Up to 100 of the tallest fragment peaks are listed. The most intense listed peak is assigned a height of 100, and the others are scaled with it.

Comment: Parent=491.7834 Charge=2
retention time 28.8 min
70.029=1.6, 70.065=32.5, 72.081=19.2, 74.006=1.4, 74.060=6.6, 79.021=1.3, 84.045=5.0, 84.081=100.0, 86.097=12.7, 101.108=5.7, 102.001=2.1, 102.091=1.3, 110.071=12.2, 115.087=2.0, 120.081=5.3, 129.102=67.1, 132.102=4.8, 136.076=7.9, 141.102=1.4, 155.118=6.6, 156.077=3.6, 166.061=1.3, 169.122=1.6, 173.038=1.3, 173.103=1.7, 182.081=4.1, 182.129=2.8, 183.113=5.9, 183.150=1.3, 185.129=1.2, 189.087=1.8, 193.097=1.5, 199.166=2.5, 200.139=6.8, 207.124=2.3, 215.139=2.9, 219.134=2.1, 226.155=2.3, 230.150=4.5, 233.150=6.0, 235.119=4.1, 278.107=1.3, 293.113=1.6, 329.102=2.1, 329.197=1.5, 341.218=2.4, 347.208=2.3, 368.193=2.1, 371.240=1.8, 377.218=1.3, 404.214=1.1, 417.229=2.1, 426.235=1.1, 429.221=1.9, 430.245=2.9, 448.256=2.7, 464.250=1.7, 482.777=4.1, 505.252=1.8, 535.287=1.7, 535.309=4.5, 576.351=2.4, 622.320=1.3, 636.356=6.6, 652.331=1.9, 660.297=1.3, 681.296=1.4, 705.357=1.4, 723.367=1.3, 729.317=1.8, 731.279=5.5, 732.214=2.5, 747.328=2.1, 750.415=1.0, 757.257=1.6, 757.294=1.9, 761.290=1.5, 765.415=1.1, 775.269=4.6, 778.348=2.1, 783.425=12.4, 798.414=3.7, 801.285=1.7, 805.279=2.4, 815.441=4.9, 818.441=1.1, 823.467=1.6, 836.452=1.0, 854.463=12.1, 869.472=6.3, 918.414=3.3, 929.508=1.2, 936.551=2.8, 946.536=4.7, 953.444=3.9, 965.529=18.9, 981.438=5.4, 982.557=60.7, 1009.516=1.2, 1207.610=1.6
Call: KAFTKSSTL (prob. 0.99)
PTMs: none | Molecular formula: C44H75N11O14 | Calculated monoisotopic mass: 981.5495 Da | Precursor mass error: +2.8 ppm | Bonds covered: 7 of 8 | Measured neutral mass: 981.552 Da
Marked peaks:
imm(K-NH3)	84.081
parent	982.557
imm(L/I)	86.097
y7	783.425
y8	854.463
b2	200.139
imm(T)	74.060
y6	636.356
y2	233.150
b2-NH3	183.113
a1	101.108
imm(F)	120.081
y1	132.102
y5	535.309
parent-H2O^2	482.777
y2-H2O	215.139
b4-H2O	430.245
b2-H2O	182.129
b4	448.256
b5	576.351
b3	347.208
b8-H2O^2	417.229
b3-H2O	329.197
y7-H2O	765.415
b8^2	426.235
b7	750.415
y8-H2O	836.452

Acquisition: Species listed for the study: Homo sapiens and Human immunodeficiency virus 1. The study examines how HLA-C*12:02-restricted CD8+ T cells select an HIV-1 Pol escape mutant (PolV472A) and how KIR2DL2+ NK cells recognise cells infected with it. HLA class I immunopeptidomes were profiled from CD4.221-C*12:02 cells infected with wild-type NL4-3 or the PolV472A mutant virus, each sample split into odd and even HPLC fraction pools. Sample details: strain: CD4.221-C*12:02; material: B lymphoblastoid cells; treatment: HIV-1 NL4-3 PolV472A infection; genotype: virus Pol V472A mutant; time: 3 days post infection; extract: HLA class I peptides (W6/32 immunoprecipitation); fraction: even fraction pool. Which protease was used? None; the peptides were measured undigested. Analysis was carried out on Q Exactive HF.